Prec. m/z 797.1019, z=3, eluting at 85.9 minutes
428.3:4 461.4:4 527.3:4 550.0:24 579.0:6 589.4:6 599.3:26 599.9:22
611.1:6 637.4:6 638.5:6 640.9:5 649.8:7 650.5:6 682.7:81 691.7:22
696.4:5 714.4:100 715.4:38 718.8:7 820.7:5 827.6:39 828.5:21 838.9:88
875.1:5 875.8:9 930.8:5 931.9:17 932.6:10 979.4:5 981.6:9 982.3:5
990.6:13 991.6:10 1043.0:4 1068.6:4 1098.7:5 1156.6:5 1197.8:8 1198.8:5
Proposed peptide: (+304.21)-GVQPLLDAVTTYLPSPEER
Conf.: 0.90
Theoretical neutral mass: 2388.2843 Da
Mass error: -0.2 ppm
Backbone bonds with an ion: 7 of 18
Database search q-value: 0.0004
Neutral mass: 2388.284 Da
Order not shown by the fragments: G1-V2, P4-A8, P14-R19
Peak identities: 714.4 [y6] | 827.6 [y7 +L] | 990.6 [y8 +Y] | 461.4 [b2 +(+304.21)-GV] | 589.4 [b3 +Q] | 1098.7 [b8] | 550.0 [b8^2+] | 1197.8 [b9 +V] | 838.9 [b13^2+] | 696.4 [y6-H2O] | 637.4 [y11-H2O^2+] | 691.7 [b11-H2O^2+] | 599.3 [y5-H2O or b9^2+] | 715.4 [y6 iso1] | 828.5 [y7 iso1] | 991.6 [y8 iso1] | 1198.8 [b9 iso1]

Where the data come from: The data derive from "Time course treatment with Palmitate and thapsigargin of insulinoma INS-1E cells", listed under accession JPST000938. The sample under study is from Rattus rattus. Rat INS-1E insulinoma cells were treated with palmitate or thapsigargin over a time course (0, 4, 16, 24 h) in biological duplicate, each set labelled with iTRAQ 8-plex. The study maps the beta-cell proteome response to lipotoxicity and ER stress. Sample conditions: material: INS-1E insulinoma cells; strain: INS-1E. The digesting enzyme was trypsin. MS2 spectra: CID, acquired on LTQ Orbitrap Velos. Expect fragment mass errors of up to 0.5 m/z.